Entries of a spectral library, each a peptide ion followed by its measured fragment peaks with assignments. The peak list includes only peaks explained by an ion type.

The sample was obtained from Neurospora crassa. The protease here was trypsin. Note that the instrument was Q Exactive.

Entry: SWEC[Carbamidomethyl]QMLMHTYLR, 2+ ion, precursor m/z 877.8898
101.072: 13 Q immonium
102.056: 13 E immonium
110.072: 19 H immonium
133.043: 12 C(cam) immonium
136.076: 36 Y immonium
159.092: 18 W immonium
175.120: 47 y1
232.112: 9 int QM-CO
246.124: 100 a2
249.160: 50 int YL-CO
260.106: 7 int QM
269.106: 7 int MH
274.120: 95 b2
277.155: 28 int YL
288.203: 10 y2
289.097: 27 int C[Carbamidomethyl]Q
400.130: 22 int EC[Carbamidomethyl]Q-H2O
403.162: 20 b3
418.140: 9 int EC[Carbamidomethyl]Q
420.139: 15 int C[Carbamidomethyl]QM
451.267: 22 y3
552.316: 35 y4
672.348: 6 y5-NH3
689.375: 54 y5
820.415: 61 y6
933.499: 55 y7
1064.540: 48 y8
1175.573: 8 y9-NH3
1192.599: 22 y9
1352.629: 22 y10
1481.672: 13 y11
Estimated confidence: 99%

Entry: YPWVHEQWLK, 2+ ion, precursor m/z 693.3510
101.072: 15 Q immonium
102.056: 13 E immonium
110.072: 37 H immonium
129.103: 100 y1-H2O
130.087: 34 y1-NH3
136.076: 77 Y immonium
147.113: 48 y1
159.092: 93 W immonium
233.129: 31 a2
260.198: 19 y2
261.124: 21 b2
377.157: 15 int HEQ-H2O
383.210: 13 int PWV
395.169: 14 int HEQ
420.720: 13 y6^2
447.203: 15 b3
581.250: 14 int HEQW
611.824: 12 y9^2
703.380: 15 y5
840.438: 31 y6
939.503: 23 y7
1125.580: 13 y8
Estimated confidence: 99%

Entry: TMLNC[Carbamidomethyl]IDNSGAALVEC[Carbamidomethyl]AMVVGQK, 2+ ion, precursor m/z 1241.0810
101.072: 7 Q immonium
129.103: 28 y1-H2O
130.087: 7 y1-NH3
133.044: 6 C(cam) immonium
147.113: 28 y1
157.098: 39 int VG
186.088: 13 int GQ
205.101: 47 a2
228.134: 22 int LN
233.097: 67 b2
246.128: 13 int C[Carbamidomethyl]I-CO
258.146: 19 y2-NH3
274.122: 6 int C[Carbamidomethyl]I
275.081: 47 int NC[Carbamidomethyl]
275.172: 6 y2
285.156: 7 int VGQ
315.167: 7 y3-NH3
332.194: 100 y3
343.107: 5 int EC[Carbamidomethyl]A-H2O
346.179: 12 b3
361.120: 6 int EC[Carbamidomethyl]A
363.116: 13 int C[Carbamidomethyl]AM
388.165: 45 int LNC[Carbamidomethyl]
389.152: 16 int C[Carbamidomethyl]ID
431.261: 92 y4
460.222: 16 b4
462.183: 13 int C[Carbamidomethyl]AMV
492.161: 6 int EC[Carbamidomethyl]AM
501.247: 5 int LNC[Carbamidomethyl]I
503.193: 8 int NC[Carbamidomethyl]ID
530.331: 38 y5
602.241: 5 b5-H2O
620.252: 15 b5
661.383: 25 y6
732.412: 23 y7
892.435: 21 y8
1021.485: 45 y9
1120.544: 28 y10
Estimated confidence: 99%

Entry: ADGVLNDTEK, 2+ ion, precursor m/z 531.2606
102.056: 4 E immonium
129.103: 100 y1-H2O
130.087: 20 y1-NH3
147.113: 36 y1
159.077: 30 a2
187.072: 43 b2
226.083: 3 b3-H2O
244.094: 39 b3
258.144: 17 y2-H2O
272.124: 10 int DGV
276.156: 10 y2
315.168: 16 a4
343.162: 12 b4
377.206: 28 y3
492.232: 16 y4
589.242: 8 y5-NH3
606.273: 33 y5
719.358: 70 y6
818.425: 8 y7
875.443: 24 y8
Estimated confidence: 99%